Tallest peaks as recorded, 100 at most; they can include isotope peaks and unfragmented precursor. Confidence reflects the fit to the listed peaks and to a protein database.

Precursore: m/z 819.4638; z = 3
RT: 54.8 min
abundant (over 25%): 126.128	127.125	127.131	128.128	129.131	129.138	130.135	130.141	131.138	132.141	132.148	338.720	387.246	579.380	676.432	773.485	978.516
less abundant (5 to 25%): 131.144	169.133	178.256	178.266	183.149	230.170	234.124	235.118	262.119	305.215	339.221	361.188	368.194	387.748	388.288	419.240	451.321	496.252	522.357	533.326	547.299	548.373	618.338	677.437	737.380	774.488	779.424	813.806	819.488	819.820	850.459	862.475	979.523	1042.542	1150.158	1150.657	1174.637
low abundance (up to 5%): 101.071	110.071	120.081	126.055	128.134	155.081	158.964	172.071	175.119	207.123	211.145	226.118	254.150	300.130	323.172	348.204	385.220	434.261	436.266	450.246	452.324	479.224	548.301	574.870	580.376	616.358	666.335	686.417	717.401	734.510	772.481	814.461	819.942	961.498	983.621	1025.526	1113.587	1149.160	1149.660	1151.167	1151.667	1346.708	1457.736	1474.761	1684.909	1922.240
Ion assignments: 773.485 (y5), 387.246 (y5^2), 676.432 (y4), 338.720 (y4^2), 130.135 (reporter), 131.138 (reporter), 128.128 (reporter), 129.138 (reporter), 130.141 (reporter), 127.125 (reporter), 126.128 (reporter), 579.380 (y3), 129.131 (reporter), 978.516 (b9), 132.148 (reporter), 132.141 (reporter), 127.131 (reporter), 131.144 (reporter), 451.321 (y1), 774.488 (y5 M+1), 522.357 (y2), 234.124 (a2), 361.188 (b3), 387.748 (y5^2 M+1), 235.118 (internal PH), 262.119 (b2), 979.523 (b9 M+1), 305.215 (intact tag), 547.299 (internal PHLAQ), 183.149 (internal PL-CO), 850.459 (b8), 339.221 (y4^2 M+1), 496.252 (internal PVGNQ), 677.437 (y4 M+1), 779.424 (b7), 1174.637 (b11), 419.240 (internal APHL), 368.194 (internal PVGN), 737.380 (b14^2), 548.301 (internal PHLAQ M+1), 172.071 (internal GN), 101.071 (Q immonium), 120.081 (F immonium), 211.145 (internal PL), 226.118 (internal QP), 983.621 (y7), 323.172 (internal PPGA), 666.335 (b6), 155.081 (internal PG), 254.150 (internal PVG), 207.123 (internal PH-CO), 110.071 (H immonium), 961.498 (b9-NH3), 450.246 (internal HLAQ), 128.134 (reporter), 452.324 (y1 M+1), 300.130 (internal GNQ), 348.204 (internal PHL)
Leading candidate: NFVAPHLAQPVGNQPLPPGAK[+304.2071]
Reliability: 99%
Elemental formula: C107[13C]7H179N29[15N]2O29 | Mass error: +1.4 ppm | Explained intensity: 80% | Backbone bonds with an ion: 13 of 20 | Source protein: FAST kinase domain-containing protein 4 (Tbrg4, Q91YM4) | Location: 538-558 | Measured neutral mass: 2455.370 Da | Stretches of unproven order: N1-F2, A4-H6, P10-V11, G12-Q14, P15-L16

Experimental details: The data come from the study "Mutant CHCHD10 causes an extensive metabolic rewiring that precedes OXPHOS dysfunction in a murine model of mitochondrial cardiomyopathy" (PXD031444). Sample species: Mus musculus. Conditions of this sample: material: heart. Enzymatic digestion was performed using trypsin. Instrument used: Orbitrap Fusion Lumos. Fragmentation used: HCD.